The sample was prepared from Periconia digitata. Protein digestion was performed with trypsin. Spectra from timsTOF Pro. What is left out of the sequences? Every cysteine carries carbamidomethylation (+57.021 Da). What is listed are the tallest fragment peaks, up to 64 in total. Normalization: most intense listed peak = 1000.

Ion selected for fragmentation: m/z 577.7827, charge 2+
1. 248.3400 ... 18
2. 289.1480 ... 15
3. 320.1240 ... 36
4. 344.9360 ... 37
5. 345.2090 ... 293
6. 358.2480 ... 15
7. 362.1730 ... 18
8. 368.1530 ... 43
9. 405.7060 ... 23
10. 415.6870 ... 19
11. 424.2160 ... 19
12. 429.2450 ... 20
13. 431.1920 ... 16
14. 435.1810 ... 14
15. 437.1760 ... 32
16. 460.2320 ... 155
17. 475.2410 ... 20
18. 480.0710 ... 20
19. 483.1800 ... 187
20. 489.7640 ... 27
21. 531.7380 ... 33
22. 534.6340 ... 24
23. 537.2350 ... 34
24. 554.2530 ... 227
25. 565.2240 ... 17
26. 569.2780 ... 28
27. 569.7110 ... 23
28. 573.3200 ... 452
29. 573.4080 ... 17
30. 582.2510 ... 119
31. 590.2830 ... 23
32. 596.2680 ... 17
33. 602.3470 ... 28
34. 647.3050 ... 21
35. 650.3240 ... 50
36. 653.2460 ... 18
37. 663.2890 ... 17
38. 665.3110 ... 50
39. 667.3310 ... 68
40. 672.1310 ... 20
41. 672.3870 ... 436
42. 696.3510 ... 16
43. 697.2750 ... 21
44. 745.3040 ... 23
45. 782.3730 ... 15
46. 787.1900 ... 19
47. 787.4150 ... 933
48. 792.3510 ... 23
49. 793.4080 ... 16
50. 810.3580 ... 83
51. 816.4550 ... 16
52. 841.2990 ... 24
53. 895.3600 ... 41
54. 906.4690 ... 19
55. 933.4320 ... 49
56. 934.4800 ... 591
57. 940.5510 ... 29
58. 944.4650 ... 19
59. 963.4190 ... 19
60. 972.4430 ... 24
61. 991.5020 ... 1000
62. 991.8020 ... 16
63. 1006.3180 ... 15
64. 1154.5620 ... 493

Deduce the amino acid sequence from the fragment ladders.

Precursor m/z = 577.7827, charge = 2+, neutral mass = 1153.551 Da.

Beginning at water plus a proton (19.018), read the y ions from the C-terminus:
y ion 345.2090: +326.1912 = an unassigned stretch
y ion 460.2320: +115.0230 = D
y ion 573.3200: +113.0880 = L/I
y ion 672.3870: +99.0670 = V
y ion 787.4150: +115.0280 = D
y ion 934.4800: +147.0650 = F
y ion 991.5020: +57.0220 = G
Interval from the last y ion to the full peptide (MH+): 163.06 = Y

The b-ion series, read from the N-terminus, with a start of 1.007 (one proton):
b ion 368.1530: +367.1457 = an unassigned stretch
b ion 483.1800: +115.0270 = D
b ion 582.2510: +99.0710 = V
b ion 810.3580: +228.1070 = a gap, perhaps D + L/I, or E + V, or M + P
How far from the last b ion to MH+ minus water? 326.19 = an unassigned stretch

Partial sequence: YGFDVLD(326.1912 Da). Any L could be I.

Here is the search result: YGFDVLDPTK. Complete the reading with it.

326.1912: PTK, 326.195 by calculation
Its calculated mass is 1153.566 Da, and the precursor gives 1153.551.

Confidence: 0.99
Annotated peaks: 345.2090 (y3 +PTK) | 460.2320 (y4 +D) | 573.3200 (y5 +L) | 672.3870 (y6 +V) | 787.4150 (y7 +D) | 934.4800 (y8 +F) | 991.5020 (y9 +G) | 368.1530 (b3 +YGF) | 483.1800 (b4 +D) | 582.2510 (b5 +V) | 810.3580 (b7 +LD) | 792.3510 (b7-H2O) | 554.2530 (a5) | 569.2780 (precursor-NH3^2+) | 1154.5620 (precursor) | 320.1240 (int GFD)